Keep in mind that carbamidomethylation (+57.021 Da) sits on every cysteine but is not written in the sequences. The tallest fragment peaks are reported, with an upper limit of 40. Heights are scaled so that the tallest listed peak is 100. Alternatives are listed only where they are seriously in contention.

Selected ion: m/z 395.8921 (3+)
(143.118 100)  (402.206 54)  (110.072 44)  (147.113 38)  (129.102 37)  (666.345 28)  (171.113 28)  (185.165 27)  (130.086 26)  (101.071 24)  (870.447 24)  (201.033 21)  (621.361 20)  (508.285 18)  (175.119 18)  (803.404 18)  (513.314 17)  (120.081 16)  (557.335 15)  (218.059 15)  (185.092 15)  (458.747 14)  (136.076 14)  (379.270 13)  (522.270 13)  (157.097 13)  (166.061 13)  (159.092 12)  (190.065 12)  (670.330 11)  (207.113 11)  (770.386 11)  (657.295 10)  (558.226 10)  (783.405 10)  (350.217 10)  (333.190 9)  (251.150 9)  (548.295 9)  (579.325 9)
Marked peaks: 147.113 is y1, 666.345 is y6, 803.404 is y7, 402.206 is y7^2, 458.747 is y8^2, 508.285 is y9^2, 171.113 is b2, 129.102 is y1-H2O, 130.086 is y1-NH3, 143.118 is a2, 251.150 is internal-LH, 350.217 is internal-VLH, 110.072 is imm H, 136.076 is imm Y
Best candidate: AVVLHGYEAVK
Estimated probability: 99%
Close rivals: nothing close
PTMs: none | Elemental formula: C55H88N14O15 | Monoisotopic mass: 1184.6554 Da | Share of listed intensity explained: 54% | Bonds covered: 5 of 10 | Taxon: Mus musculus | Order taken from the database: A1-V2, G6-V10

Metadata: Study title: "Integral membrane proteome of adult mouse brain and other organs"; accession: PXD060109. The origin of the sample is Mus musculus. Sample conditions: genotype: wild type; material: intestine; extract: integral membrane fraction (carbonate-extracted); time: adult. The proteins were cleaved with trypsin.